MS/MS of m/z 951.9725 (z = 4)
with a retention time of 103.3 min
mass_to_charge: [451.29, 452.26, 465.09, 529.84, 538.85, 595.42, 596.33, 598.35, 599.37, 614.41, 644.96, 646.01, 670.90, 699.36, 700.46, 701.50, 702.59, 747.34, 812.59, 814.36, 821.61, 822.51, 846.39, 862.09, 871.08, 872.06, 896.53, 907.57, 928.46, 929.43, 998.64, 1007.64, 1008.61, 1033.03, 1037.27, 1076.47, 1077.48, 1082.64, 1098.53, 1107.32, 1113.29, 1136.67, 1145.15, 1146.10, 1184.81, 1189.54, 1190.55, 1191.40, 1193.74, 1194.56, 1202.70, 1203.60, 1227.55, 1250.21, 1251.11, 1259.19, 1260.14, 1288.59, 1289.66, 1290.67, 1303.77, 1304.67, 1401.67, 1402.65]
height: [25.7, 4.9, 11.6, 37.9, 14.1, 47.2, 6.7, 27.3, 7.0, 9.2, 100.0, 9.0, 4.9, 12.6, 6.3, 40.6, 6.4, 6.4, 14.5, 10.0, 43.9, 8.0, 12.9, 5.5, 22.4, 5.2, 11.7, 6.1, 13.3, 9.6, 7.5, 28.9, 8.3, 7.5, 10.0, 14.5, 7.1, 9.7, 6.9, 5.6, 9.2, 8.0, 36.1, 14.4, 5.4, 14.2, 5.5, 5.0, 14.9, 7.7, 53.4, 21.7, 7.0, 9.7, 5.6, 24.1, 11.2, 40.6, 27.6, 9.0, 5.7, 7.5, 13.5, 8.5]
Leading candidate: (+304.21)-SPEEVTELVLDN(+0.98)C(+57.02)LC(+57.02)VN(+0.98)GEIEGLNDTFK(+304.21), probability 95%
Formula: C151[13C]14H264N34[15N]4O59S2; Backbone bonds with an ion: 18 of 27; Source protein: Acidic leucine-rich nuclear phosphoprotein 32 family member E (ANP32E, Q9BTT0); Protein positions: 15-42; Species: Homo sapiens; Residues the ladder does not order: S1-E4, T6-E7, N12-C13, L14-C15, N17-E19, G22-L23
Fragment assignments:
y(1)+: 451.29
y(1)+ M+1: 452.26
b(7)++: 538.85
b(8)++: 595.42
y(2)+: 598.35
y(2)+ M+1: 599.37
y(8)++: 614.41
b(9)++: 644.96
y(9)++: 670.90
y(3)+: 699.36
y(3)+ M+1: 700.46
b(10)++: 701.50
b(4)+: 747.34
y(4)+: 814.36
y(12)++: 821.61
b(5)+: 846.39
y(13)++: 871.08
b(13)++: 896.53
y(5)+: 928.46
y(15)++: 1007.64
b(15)++: 1033.03
b(7)+: 1076.47
b(7)+ M+1: 1077.48
b(16)++: 1082.64
y(7)+: 1098.53
y(17)++: 1145.15
b(8)+: 1189.54
b(8)+ M+1: 1190.55
y(18)++: 1202.70
y(8)+: 1227.55
y(19)-H2O++: 1250.21
y(19)++: 1259.19
b(9)+: 1288.59
b(10)+: 1401.67
b(10)+ M+1: 1402.65

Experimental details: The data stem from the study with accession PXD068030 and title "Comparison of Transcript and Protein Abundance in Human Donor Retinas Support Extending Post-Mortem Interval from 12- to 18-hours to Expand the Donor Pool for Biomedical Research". Species: Homo sapiens. The sample: material: retina (macular punch inferior to fovea); mixed in multiplex: post-mortem interval 12 h and 18 h, 7 donors; fraction: high pH fraction 21% acetonitrile. Digestion of the proteins employed trypsin. Fragment spectra were generated by CID and measured on Orbitrap Eclipse. Low-resolution MS/MS; allow 0.5 m/z on fragment masses.